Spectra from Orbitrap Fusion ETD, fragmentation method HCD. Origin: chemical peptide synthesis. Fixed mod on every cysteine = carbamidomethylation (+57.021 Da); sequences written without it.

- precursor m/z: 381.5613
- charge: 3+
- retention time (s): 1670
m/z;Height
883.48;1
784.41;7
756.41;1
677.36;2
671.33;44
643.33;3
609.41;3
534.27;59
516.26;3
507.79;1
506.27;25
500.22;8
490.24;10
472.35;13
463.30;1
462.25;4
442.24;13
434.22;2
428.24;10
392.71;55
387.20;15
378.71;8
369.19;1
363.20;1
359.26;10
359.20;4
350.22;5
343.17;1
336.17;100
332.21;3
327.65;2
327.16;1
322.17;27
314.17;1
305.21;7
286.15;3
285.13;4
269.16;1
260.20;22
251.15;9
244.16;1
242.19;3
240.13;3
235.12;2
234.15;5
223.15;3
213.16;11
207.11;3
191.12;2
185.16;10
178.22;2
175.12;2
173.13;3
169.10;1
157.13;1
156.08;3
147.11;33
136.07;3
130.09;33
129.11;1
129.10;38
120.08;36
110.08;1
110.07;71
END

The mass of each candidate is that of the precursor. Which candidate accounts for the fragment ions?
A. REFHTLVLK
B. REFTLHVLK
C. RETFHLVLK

C
Matched b and y ions per candidate: 11 for A, 11 for B and 15 for C.

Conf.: 0.99
Annotated peaks: [(147.11, "y1"), (260.20, "y2"), (359.26, "y3"), (472.35, "y4"), (609.41, "y5"), (305.21, "y5++"), (286.15, "b2"), (387.20, "b3"), (534.27, "b4"), (671.33, "b5"), (336.17, "b5++"), (784.41, "b6"), (392.71, "b6++"), (883.48, "b7"), (442.24, "b7++"), (129.10, "y1-H2O"), (130.09, "y1-NH3"), (242.19, "y2-H2O"), (369.19, "b3-H2O"), (516.26, "b4-H2O"), (327.16, "b5-H2O++"), (327.65, "b5-NH3++"), (129.11, "a1"), (359.20, "a3"), (506.27, "a4"), (643.33, "a5"), (756.41, "a6"), (185.16, "internal LV-CO"), (213.16, "internal LV"), (223.15, "internal HL-CO"), (251.15, "internal HL"), (285.13, "internal FH"), (350.22, "internal HLV"), (463.30, "internal HLVL"), (110.07, "H immonium"), (120.08, "F immonium")]